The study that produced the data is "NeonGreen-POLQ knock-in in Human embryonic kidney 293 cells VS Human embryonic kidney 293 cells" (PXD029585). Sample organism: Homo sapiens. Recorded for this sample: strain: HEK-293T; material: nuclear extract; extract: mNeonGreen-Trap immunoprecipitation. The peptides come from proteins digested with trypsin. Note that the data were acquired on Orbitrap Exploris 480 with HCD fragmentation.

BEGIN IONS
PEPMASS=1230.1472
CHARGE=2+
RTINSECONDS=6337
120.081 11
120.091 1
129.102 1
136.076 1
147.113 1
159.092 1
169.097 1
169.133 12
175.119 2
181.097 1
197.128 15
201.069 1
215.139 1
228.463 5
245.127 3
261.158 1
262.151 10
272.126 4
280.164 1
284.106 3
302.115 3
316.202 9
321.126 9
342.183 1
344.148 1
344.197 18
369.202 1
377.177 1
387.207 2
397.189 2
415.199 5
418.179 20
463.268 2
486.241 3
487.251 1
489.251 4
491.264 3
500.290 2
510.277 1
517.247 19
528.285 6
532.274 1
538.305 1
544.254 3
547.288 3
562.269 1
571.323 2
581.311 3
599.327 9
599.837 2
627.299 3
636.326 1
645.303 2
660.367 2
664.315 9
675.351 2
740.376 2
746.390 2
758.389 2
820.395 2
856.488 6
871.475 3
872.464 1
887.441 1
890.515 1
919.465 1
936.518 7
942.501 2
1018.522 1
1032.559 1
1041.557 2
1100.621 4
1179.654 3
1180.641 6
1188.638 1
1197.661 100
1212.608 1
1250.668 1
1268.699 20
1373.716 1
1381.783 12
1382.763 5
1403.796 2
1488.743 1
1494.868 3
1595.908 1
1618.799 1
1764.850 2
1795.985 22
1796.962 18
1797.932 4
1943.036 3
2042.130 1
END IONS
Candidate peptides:
- [Acetyl]-MFPVFPCTLLAPPFPVLGLDSR (confident, 99%)
Modifications: acetylation on the N-terminus
Cleavages seen: 15 of 21
Protein match: Myc-associated zinc finger protein (MAZ, P56270)
Protein positions: 1-22
Taxon: Homo sapiens
Residues whose order the peaks leave open: M1-F2, P6-C7, P12-F14, P15-V16, G18-L19
Interpreted peaks:
  175.12 y1
  262.15 y2
  377.18 y3
  547.29 y5
  660.37 y6
  856.49 y8
  1197.66 y11
  1268.70 y12
  1381.78 y13
  1494.87 y14
  1595.91 y15
  1795.99 y17
  1943.04 y18
  2042.13 y19
  321.13 b2
  418.18 b3
  517.25 b4
  664.32 b5
  245.13 y2-17
  1179.65 y11-18
  1180.64 y11-17
  489.25 a4
  169.10 int. AP
  169.13 int. PV-28
  197.13 int. PV
  201.07 int. PC
  215.14 int. TL
  284.11 int. PCT-18
  302.12 int. PCT
  342.18 int. PPF
  344.20 int. FPV
  415.20 int. PCTL
  491.26 int. FPVF
  528.29 int. PCTLL
  538.31 int. PPFPV
  544.25 int. PVFPC
  645.30 int. PVFPCT
  120.08 F immonium